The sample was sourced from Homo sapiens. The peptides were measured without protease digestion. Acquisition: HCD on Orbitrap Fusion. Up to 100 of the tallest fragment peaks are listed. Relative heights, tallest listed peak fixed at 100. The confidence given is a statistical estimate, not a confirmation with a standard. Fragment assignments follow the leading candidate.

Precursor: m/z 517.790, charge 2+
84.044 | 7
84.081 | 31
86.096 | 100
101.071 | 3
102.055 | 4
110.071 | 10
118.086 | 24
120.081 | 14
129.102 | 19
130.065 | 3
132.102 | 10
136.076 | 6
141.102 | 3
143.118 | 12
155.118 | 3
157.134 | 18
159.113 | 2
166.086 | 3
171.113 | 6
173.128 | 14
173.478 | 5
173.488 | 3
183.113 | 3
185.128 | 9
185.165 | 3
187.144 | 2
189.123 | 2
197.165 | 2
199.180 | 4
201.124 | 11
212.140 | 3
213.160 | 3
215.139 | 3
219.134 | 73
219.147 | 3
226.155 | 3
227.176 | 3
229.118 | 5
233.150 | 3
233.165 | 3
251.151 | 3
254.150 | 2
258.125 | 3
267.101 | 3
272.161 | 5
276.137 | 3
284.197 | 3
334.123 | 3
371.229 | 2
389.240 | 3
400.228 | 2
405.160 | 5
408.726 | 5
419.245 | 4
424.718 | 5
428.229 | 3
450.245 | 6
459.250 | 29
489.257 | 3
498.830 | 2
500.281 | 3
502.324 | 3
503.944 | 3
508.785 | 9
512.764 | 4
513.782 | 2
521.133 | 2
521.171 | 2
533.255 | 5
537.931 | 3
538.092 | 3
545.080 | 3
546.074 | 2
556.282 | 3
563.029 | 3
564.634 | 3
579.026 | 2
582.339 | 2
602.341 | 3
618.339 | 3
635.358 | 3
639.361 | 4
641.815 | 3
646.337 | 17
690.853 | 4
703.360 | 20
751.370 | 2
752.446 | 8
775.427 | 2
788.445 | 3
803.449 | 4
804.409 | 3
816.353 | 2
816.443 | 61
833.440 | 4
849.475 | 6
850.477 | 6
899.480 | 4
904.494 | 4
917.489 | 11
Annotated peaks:
y1 118.086
y2 219.134
y4 389.240
y5 502.324
b2 276.137
b4 533.255
b5 646.337
b6 703.360
b7 816.443
b7²⁺ 408.726
b8 917.489
b8²⁺ 459.250
y2-H2O 201.124
y4-H2O 371.229
b2-CH4SO 212.140
b2-H2O 258.125
b5-CH4SO 582.339
b6-CH4SO 639.361
b7-CH4SO 752.446
b8-H2O 899.480
b8-H2O²⁺ 450.245
a5 618.339
a7 788.445
p-H2O²⁺ 508.785
internal-IG-CO 143.118
internal-AI-CO 157.134
internal-IG 171.113
internal-AI 185.128
internal-IT-CO 187.144
internal-IT 215.139
internal-GIT-H2O 254.150
internal-GIT 272.161
internal-IGI 284.197
internal-M(ox)W 334.123
internal-M(ox)WA 405.160
internal-WAIG 428.229
K-NH3 immonium 84.081
L/I immonium 86.096
Match: KM(ox)WAIGITV
Estimated confidence: 0.99
Calculated mass: 1033.5630 Da | Source protein: Vesicle-associated membrane protein 3 (VAMP3, Q15836) | Order not fixed by the main ion series: K1-M2, W3-A4